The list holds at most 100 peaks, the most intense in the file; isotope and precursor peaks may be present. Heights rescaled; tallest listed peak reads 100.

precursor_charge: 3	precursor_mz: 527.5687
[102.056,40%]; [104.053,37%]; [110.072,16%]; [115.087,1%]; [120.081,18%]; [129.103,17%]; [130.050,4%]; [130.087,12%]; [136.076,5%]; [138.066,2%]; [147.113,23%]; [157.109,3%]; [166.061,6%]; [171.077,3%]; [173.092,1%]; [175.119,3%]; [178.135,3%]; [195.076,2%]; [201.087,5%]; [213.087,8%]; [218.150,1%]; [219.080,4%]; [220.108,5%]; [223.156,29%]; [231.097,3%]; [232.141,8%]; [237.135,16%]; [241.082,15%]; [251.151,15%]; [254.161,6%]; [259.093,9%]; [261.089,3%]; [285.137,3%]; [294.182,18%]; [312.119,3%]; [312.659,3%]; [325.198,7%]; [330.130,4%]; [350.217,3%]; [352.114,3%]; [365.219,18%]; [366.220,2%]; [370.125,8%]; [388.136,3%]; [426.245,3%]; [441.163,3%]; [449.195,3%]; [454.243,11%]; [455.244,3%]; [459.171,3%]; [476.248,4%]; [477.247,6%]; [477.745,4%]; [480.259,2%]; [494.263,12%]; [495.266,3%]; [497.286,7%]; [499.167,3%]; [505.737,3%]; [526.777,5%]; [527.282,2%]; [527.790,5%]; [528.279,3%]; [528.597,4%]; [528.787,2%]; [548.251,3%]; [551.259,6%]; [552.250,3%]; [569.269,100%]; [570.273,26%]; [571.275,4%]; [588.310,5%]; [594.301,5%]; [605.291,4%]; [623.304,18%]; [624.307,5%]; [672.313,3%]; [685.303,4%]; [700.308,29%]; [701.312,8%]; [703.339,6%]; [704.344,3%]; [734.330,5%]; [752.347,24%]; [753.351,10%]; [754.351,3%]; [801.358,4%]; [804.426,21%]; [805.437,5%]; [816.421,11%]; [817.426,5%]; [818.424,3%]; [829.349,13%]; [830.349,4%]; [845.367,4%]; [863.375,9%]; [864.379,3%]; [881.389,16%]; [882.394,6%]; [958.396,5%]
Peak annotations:
* 569.269 = b5
* 102.056 = E immonium
* 104.053 = M immonium
* 700.308 = b6
* 570.273 = b5 13C
* 752.347 = y6
* 147.113 = y1
* 294.182 = y2
* 365.219 = y3
* 623.304 = y5
* 120.081 = F immonium
* 129.103 = y1-H2O
* 237.135 = b2-NH3
* 881.389 = y7
* 241.082 = EE-H2O internal
* 829.349 = b7
* 130.087 = y1-NH3
* 494.263 = y4
* 454.243 = b4
* 753.351 = y6 13C
* 863.375 = y7-H2O
* 259.093 = EE internal
* 701.312 = b6 13C
* 370.125 = EEE-H2O internal
* 325.198 = b3
* 882.394 = y7 13C
* 551.259 = b5-H2O
* 254.161 = b2
* 624.307 = y5 13C
* 201.087 = AE internal
* 958.396 = b8
* 734.330 = y6-H2O
* 476.248 = y4-H2O
* 830.349 = b7 13C
* 605.291 = y5-H2O
* 330.130 = EQ(+0.98)A internal
* 571.275 = b5 13C2
* 801.358 = a7
* 495.266 = y4 13C
* 388.136 = EEE internal
* 261.089 = ME internal
* 426.245 = a4
* 754.351 = y6 13C2
* 459.171 = EEQ(+0.98)A internal
* 455.244 = b4 13C
* 864.379 = y7-H2O 13C
* 672.313 = a6
* 231.097 = EE-CO internal
* 285.137 = b5++
* 312.119 = EQ(+0.98)A-H2O internal
* 366.220 = y3 13C
* 173.092 = AE-CO internal
Best hit: RPAEDMEEEQ(+0.98)AFK
Est. probability: 99%
Modifications: deamidation on Q10
Theoretical neutral mass: 1579.6824 Da
Precursor mass error: +1.2 ppm
Share of listed intensity explained: 71%
Cleavages seen: 11 of 12
Taxon: Homo sapiens
Observed mass: 1579.684 Da
Order not shown by the fragments: R1-P2

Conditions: Organism(s): Homo sapiens. Sample conditions: material: cells; extract: HLA class I bound peptides (immunoprecipitation); fraction: SCX fraction 2. The fragments were produced by HCD.